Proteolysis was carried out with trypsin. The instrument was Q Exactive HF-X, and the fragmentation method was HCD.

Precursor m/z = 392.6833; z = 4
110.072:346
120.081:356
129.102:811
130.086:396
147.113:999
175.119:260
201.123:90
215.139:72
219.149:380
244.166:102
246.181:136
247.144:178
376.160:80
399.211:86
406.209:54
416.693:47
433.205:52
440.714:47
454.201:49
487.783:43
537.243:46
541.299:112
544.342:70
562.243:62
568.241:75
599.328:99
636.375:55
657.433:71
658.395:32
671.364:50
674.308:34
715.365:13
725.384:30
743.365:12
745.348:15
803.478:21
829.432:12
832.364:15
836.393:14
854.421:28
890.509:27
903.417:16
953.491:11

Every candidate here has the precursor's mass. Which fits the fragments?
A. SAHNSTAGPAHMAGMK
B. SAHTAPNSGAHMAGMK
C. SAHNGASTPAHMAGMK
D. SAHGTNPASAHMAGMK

D. Count of matched b and y ions: 5 for A, 5 for B, 5 for C and 10 for D.

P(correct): 99%
What each peak is:
  110.07 imm. H
  129.10 y1-18
  130.09 y1-17
  147.11 y1
  406.21 y4
  416.69 y8(2+)
  454.20 b5
  537.24 y5
  568.24 b6
  674.31 y6
  745.35 y7
  832.36 y8
  903.42 y9